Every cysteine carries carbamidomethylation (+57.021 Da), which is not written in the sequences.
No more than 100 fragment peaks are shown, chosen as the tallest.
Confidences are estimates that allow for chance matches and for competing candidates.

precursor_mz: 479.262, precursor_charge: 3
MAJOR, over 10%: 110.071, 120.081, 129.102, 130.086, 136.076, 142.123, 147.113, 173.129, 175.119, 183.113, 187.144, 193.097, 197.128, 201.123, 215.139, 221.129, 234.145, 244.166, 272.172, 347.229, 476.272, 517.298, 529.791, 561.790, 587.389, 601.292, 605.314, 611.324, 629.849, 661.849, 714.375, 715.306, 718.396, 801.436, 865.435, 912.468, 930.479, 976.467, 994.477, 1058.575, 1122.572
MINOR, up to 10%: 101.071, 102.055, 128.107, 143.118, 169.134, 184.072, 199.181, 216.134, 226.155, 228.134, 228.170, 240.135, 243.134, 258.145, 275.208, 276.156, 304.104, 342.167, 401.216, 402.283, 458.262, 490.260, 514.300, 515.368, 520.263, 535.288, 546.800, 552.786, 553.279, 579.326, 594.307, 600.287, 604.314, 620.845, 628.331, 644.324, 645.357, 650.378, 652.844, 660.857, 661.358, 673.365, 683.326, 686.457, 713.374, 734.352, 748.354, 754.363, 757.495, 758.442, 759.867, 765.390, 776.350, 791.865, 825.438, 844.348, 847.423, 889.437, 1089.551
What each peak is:
  129.10 y1-H2O
  561.79 y9²⁺
  661.85 y11²⁺
  994.48 y8
  611.32 y10²⁺
  215.14 b2
  234.15 y2
  147.11 y1
  1122.57 y9
  930.48 y8-CH4SO
  187.14 a2
  629.85 y11-CH4SO²⁺
  529.79 y9-CH4SO²⁺
  976.47 y8-H2O
  1058.58 y9-CH4SO
  130.09 y1-NH3
  718.40 parent²⁺
  865.44 y7
  801.44 y7-CH4SO
  197.13 b2-H2O
  605.31 y5
  347.23 y3
  476.27 y4
  102.06 imm. E
  458.26 y4-H2O
  579.33 y10-CH4SO²⁺
  552.79 y9-H2O²⁺
  652.84 y11-H2O²⁺
  847.42 y7-H2O
  216.13 y2-H2O
  553.28 y9-NH3²⁺
  1089.55 b9
Suggested sequence: ITVKEM[Oxidation]LEEISK (99%)
Modifications: oxidation on M6
Chemical formula: C62H110N14O22S
Calculated mass: 1434.7640 Da
Share of listed intensity explained: 53%
Bond coverage: 10 of 11
Measured neutral mass: 1434.764 Da
Order not fixed by the main ion series: M6-L7

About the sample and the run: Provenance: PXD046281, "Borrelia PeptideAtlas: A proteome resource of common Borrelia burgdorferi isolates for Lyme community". Taxon: Borreliella burgdorferi. Sample details: run type: fraction series; strain: B31-5A4; extract: total proteome, high pH reversed-phase fractionation; fraction: fraction 7.